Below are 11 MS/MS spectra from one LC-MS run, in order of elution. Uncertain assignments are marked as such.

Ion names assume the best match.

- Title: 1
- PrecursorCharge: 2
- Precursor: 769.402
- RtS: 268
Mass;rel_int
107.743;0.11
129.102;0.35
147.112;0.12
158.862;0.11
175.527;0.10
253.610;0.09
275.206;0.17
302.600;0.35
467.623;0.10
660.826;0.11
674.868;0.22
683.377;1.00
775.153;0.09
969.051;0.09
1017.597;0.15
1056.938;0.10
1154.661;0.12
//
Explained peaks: {"129.10": "y1-H2O", "147.11": "y1", "275.21": "y2", "674.87": "y12-NH3²⁺", "683.38": "y12²⁺", "1017.60": "y9", "1154.66": "y10"}
Putative peptide: GDPNHDKEVASLKK
Probability: 90%
Other contenders: none

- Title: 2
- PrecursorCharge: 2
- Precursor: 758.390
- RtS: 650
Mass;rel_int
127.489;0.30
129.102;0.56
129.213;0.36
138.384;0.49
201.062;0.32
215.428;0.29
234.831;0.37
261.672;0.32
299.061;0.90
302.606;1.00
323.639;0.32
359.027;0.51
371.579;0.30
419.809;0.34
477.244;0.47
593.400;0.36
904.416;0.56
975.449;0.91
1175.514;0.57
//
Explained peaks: {"477.24": "y5", "904.42": "y10", "975.45": "y11", "1175.51": "y13"}
Putative peptide: KIVAEAGGPTDGSASR
Probability: 90%
Other contenders: none

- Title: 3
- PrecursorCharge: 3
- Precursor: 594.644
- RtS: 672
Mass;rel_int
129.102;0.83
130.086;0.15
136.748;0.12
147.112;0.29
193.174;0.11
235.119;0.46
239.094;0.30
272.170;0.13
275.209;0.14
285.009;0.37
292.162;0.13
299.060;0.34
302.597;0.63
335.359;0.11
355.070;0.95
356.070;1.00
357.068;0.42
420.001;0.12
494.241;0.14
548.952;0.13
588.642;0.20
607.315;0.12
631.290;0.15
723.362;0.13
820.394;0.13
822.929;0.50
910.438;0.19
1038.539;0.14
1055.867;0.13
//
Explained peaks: {"129.10": "y1-H2O", "130.09": "y1-NH3", "147.11": "y1", "235.12": "b2", "275.21": "y2", "494.24": "b5", "548.95": "y14³⁺", "588.64": "p-H2O³⁺", "607.32": "internal PTGTHL", "631.29": "b6", "822.93": "y14²⁺", "910.44": "y7", "1038.54": "y8"}
Putative peptide: HPTGTHLKDLDEYKK
Probability: 99%
Other contenders: none

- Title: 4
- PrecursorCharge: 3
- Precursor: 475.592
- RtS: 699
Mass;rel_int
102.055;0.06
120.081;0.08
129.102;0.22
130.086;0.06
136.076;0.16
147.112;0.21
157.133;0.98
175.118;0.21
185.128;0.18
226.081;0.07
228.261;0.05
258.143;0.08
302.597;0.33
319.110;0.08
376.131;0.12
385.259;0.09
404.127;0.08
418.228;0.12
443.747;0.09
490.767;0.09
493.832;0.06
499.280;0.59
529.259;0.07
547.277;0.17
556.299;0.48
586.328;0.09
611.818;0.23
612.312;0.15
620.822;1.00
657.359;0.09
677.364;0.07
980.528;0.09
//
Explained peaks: {"102.06": "imm(E)", "157.13": "a2", "175.12": "y1", "185.13": "b2", "490.77": "y9-NH3²⁺", "499.28": "y9²⁺", "556.30": "y10²⁺", "586.33": "y5", "611.82": "y11-H2O²⁺", "612.31": "y11-NH3²⁺", "620.82": "y11²⁺", "677.36": "y12²⁺", "980.53": "y9-NH3"}
Putative peptide: AIENPSRAPVQSR
Probability: 99%
Other contenders: none

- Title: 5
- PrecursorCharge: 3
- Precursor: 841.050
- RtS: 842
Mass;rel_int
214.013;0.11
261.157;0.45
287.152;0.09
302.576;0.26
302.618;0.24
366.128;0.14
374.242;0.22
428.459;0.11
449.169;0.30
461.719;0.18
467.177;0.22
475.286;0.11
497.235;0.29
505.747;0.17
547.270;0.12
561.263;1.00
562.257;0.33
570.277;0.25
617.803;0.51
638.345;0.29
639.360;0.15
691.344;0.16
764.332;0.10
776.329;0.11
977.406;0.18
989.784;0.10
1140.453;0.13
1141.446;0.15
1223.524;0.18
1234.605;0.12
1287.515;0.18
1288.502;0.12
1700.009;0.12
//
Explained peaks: {"261.16": "internal LF", "287.15": "b2-NH3", "461.72": "b7²⁺", "497.24": "b8²⁺", "561.26": "b9²⁺", "570.28": "b4", "617.80": "b10²⁺", "691.34": "b11²⁺", "776.33": "y6", "977.41": "y8", "1140.45": "y9", "1141.45": "y9 isotope", "1223.52": "y10-CH4SO", "1234.61": "b10", "1287.52": "y10"}
Putative peptide: FREHHSQAQLFYNSM[+15.9949]SEHEK
Probability: 90%
Other contenders: none

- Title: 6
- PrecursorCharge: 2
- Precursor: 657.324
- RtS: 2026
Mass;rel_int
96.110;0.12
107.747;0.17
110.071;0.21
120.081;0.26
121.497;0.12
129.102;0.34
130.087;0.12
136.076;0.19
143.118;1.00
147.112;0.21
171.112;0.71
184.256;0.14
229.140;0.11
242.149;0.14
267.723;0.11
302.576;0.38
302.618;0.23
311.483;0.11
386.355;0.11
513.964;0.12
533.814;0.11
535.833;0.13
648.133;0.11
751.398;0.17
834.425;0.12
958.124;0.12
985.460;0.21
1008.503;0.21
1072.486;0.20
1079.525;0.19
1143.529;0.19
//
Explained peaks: {"120.08": "imm(F)", "129.10": "y1-H2O", "130.09": "y1-NH3", "143.12": "a2", "147.11": "y1", "171.11": "b2", "242.15": "b3", "751.40": "y6", "985.46": "y8", "1072.49": "y9", "1079.53": "y10-CH4SO", "1143.53": "y10"}
Putative peptide: AVASSM[+15.9949]ETNFLK
Probability: 90%
Other contenders: none

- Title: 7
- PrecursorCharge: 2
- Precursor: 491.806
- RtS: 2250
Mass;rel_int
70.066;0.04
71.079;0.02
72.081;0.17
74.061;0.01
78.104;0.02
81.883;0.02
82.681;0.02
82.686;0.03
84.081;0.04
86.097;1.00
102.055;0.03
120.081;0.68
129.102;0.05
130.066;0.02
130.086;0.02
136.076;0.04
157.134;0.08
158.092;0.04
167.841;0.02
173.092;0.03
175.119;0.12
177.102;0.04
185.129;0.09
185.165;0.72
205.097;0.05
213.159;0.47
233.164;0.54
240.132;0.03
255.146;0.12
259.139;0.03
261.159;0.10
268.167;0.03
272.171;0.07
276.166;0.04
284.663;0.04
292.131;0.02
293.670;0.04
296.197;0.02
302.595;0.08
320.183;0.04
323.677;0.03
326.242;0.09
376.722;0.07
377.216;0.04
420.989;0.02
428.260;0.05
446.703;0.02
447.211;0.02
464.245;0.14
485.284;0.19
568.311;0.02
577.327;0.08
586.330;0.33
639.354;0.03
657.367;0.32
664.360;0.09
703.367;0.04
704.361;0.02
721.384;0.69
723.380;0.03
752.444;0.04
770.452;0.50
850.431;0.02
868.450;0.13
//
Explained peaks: {"70.07": "imm(P)", "72.08": "imm(V)", "74.06": "imm(T)", "86.10": "imm(L/I)", "157.13": "internal LA-CO", "158.09": "y1-NH3", "173.09": "internal AT", "175.12": "y1", "185.13": "internal LA", "185.17": "a2", "213.16": "b2", "255.15": "y2-NH3", "272.17": "y2", "284.66": "y6-H2O²⁺", "293.67": "y6²⁺", "320.18": "y7-H2O²⁺", "326.24": "b3", "376.72": "y8-H2O²⁺", "377.22": "y8-NH3²⁺", "428.26": "y4", "485.28": "y5", "586.33": "y6", "639.35": "y7-H2O", "657.37": "y7", "752.44": "y8-H2O", "770.45": "y8"}
Putative peptide: LVLATGGVPR
Probability: 99%
Other contenders: none

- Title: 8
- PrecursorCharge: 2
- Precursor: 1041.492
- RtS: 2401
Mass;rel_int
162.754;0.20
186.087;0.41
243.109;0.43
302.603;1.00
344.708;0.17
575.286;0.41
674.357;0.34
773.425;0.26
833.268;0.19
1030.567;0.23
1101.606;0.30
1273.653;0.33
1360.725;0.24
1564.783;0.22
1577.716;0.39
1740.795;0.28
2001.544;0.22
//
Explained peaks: {"186.09": "b2", "243.11": "b3", "575.29": "y7", "674.36": "y8", "773.43": "y9", "1030.57": "y12", "1101.61": "y13", "1273.65": "y15", "1577.72": "y18", "1740.80": "y19"}
Putative peptide: NAGVYGC[+57.0215]SGDASAVVVGGGGTAR
Probability: 90%
Other contenders: none

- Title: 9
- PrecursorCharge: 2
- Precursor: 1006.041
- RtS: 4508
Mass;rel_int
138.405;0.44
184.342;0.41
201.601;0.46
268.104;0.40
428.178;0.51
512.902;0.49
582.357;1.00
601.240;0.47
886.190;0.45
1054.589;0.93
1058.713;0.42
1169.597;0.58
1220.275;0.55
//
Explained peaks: {"582.36": "y6", "1054.59": "y10", "1169.60": "y11"}
Putative peptide: IVSTADAAIDPIDFPVAPAK
Probability: 60%
Other contenders: none

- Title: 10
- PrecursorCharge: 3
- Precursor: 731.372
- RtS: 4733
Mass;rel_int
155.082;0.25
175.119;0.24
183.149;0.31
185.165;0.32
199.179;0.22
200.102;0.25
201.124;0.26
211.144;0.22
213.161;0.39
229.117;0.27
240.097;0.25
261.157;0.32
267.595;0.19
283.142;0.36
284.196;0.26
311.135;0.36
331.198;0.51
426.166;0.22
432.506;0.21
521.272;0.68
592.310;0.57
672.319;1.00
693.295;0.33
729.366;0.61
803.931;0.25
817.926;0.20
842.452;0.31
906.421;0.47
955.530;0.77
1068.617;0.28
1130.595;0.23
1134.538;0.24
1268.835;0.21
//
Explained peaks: {"261.16": "y3", "311.14": "b3-H2O", "426.17": "internal YFD", "521.27": "y5", "592.31": "y6", "729.37": "y7", "803.93": "y14²⁺", "842.45": "y8", "955.53": "y9", "1068.62": "y10"}
Putative peptide: EAQQEYFDLILLHAPYGGK
Probability: 90%
Other contenders: none

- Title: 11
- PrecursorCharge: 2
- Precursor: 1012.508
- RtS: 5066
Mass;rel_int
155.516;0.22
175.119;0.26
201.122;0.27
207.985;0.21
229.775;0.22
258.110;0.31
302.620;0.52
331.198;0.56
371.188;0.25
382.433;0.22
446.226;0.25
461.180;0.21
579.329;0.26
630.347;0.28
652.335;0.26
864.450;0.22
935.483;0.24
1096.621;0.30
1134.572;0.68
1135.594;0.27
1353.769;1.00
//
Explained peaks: {"258.11": "b3", "331.20": "y3", "371.19": "b4", "446.23": "y4", "630.35": "y6", "864.45": "y8", "935.48": "y9", "1134.57": "y11"}
Putative peptide: EAGLYDQIAQAYAALDPSK
Probability: 90%
Other contenders: none

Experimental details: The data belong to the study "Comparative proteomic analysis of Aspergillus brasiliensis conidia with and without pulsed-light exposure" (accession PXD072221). Source organism: Aspergillus brasiliensis CBS 101740. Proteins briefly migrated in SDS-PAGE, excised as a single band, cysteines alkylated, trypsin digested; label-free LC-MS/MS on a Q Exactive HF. The sample: strain: CBS 101740; material: conidia; treatment: untreated control; dose: 0 J/cm2. Proteins were subjected to digestion with trypsin. Data acquired on Q Exactive HF.